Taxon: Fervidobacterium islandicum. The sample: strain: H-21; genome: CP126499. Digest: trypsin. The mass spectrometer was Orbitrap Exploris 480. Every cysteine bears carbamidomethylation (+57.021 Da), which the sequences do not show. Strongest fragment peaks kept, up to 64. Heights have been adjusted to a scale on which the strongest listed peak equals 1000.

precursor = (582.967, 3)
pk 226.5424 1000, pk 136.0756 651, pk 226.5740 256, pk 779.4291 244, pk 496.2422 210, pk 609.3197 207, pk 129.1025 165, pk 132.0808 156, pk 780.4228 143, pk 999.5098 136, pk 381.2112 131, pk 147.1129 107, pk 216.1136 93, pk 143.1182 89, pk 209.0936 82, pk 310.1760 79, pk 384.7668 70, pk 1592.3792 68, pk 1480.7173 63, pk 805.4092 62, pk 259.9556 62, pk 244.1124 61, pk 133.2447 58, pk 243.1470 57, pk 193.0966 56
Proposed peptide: GWNKYVGYGLIDAYK, probability 99%
Formula: C84H119N19O22; Share of listed intensity explained: 51%; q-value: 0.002; Order taken from the database: G1-W2, N3-V6, G9-L10
Peak assignments:
m/z 136.08: imm Y
m/z 779.43: y7
m/z 496.24: y4
m/z 609.32: y5
m/z 129.10: y1-H2O
m/z 999.51: y9
m/z 381.21: y3
m/z 147.11: y1
m/z 216.11: a2
m/z 310.18: y2
m/z 805.41: b7
m/z 244.11: b2
m/z 243.15: int. NK